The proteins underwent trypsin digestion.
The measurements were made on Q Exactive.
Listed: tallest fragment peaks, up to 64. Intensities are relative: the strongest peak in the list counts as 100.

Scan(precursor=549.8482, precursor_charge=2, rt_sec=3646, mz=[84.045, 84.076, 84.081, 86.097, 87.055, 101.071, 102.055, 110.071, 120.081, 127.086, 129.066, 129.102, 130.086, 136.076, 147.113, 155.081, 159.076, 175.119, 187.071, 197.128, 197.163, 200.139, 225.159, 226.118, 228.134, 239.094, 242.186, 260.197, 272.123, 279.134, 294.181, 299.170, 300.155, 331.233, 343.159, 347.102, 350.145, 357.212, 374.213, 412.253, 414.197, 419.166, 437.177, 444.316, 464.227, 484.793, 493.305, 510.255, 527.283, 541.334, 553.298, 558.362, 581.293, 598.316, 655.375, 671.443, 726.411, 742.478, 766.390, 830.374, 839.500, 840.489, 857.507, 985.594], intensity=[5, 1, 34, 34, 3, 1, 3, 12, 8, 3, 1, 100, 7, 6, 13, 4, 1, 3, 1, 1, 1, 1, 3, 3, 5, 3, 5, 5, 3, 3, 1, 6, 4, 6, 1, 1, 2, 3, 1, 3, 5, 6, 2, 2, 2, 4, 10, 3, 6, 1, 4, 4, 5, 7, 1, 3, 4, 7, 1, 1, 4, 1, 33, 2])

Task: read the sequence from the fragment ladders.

The precursor m/z of 549.8482 at charge 2+ translates to a neutral mass of 1097.682 Da.

The y series is read from the C-terminus and starts from water plus a proton (19.018):
y1 147.113: +128.095 = K
y2 260.197: +113.084 = L/I
y3 331.233: +71.036 = A
y4 444.316: +113.083 = L/I
y5 558.362: +114.046 = N
y6 671.443: +113.081 = L/I
y7 742.478: +71.035 = A
y8 857.507: +115.029 = D
y9 985.594: +128.087 = K
Between the last y ion and the whole peptide (MH+): 113.10 = L/I

The b ions, taken from the N-terminus, build up from a proton (1.007):
b2 242.186: +241.179 = a gap that may be K + L/I (this step gives no order)
b3 357.212: +115.026 = D
b5 541.334: +184.122 = a gap that may be A + L/I (this step gives no order)
b6 655.375: +114.041 = N
b8 839.500: +184.125 = a gap that may be A + L/I (this step gives no order)
The last b ion falls 241.18 short of MH+ minus water, which corresponds to a gap that may be K + L/I (this step gives no order)

The peptide in the match is LKDALNLAIK, at 1097.681 Da by calculation. The mass differences alone cannot distinguish L from I.

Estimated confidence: secure, 99%
Labelled peaks:
| m/z | ion |
|---|---|
| 84.081 | imm K-NH3 |
| 86.097 | imm L/I |
| 87.055 | imm N |
| 129.102 | y1-H2O |
| 130.086 | y1-NH3 |
| 147.113 | y1 |
| 225.159 | b2-NH3 |
| 242.186 | b2 |
| 260.197 | y2 |
| 299.170 | internal ALN |
| 300.155 | internal DAL |
| 331.233 | y3 |
| 357.212 | b3 |
| 412.253 | internal ALNL |
| 414.197 | internal DALN |
| 444.316 | y4 |
| 484.793 | y9-NH3++ |
| 493.305 | y9++ |
| 541.334 | b5 |
| 558.362 | y5 |
| 655.375 | b6 |
| 671.443 | y6 |
| 742.478 | y7 |
| 839.500 | b8 |
| 857.507 | y8 |
| 985.594 | y9 |